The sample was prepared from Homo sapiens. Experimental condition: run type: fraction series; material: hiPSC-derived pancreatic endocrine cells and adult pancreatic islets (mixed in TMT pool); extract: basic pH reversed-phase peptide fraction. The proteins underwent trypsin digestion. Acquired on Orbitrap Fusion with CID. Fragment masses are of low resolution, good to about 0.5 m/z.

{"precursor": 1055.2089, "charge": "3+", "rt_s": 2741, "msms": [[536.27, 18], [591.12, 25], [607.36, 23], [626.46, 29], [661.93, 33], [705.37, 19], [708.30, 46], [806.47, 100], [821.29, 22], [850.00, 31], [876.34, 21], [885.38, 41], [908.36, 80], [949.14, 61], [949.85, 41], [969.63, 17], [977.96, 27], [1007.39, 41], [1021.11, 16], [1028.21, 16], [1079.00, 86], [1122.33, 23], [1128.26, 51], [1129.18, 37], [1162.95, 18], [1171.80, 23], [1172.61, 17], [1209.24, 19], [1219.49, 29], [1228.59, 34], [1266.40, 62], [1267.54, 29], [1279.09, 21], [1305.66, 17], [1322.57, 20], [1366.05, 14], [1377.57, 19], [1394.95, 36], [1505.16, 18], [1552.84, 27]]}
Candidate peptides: {"(+229.16)-K(+229.16)GGSYTQAASSDSAQGSDVSLTAC(+57.02)K(+229.16)": "99%"}
Modified residues: a TMT 6/10/11-plex tag on the N-terminus, a TMT 6/10/11-plex tag on K1, carbamidomethylation on C24 and a TMT 6/10/11-plex tag on K25
Elemental formula: C123[13C]12H222N33[15N]3O48S
Mass error: -0.7 ppm
Bond coverage: 16 of 24
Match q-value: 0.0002
Protein: HLA class I histocompatibility antigen, A alpha chain (HLA-A, P04439)
Position in protein: 340-364
Species: Homo sapiens
Measured neutral mass: 3162.605 Da
Stretches of unproven order: K1-Q7, S11-D12
Ions assigned:
y2: 536.27
b7^2+: 591.12
y3: 607.36
b8^2+ or b2-18: 626.46
b9^2+: 661.93
b10^2+: 705.37
y4: 708.30
b12^2+: 806.47
y5: 821.29
b13^2+: 850.00
b14-18^2+: 876.34
b14^2+: 885.38
y6: 908.36
b15^2+: 949.14
b16^2+: 977.96
y7: 1007.39
b18^2+: 1079.00
y8: 1122.33
b19^2+: 1128.26
b20-18^2+: 1162.95
b20^2+: 1171.80
b21-18^2+: 1219.49
b21^2+: 1228.59
y10: 1266.40
y10 13C: 1267.54
b22^2+: 1279.09
b23-18^2+ or b9-17: 1305.66
b9: 1322.57
y11-17: 1377.57
b24^2+: 1394.95
y13: 1552.84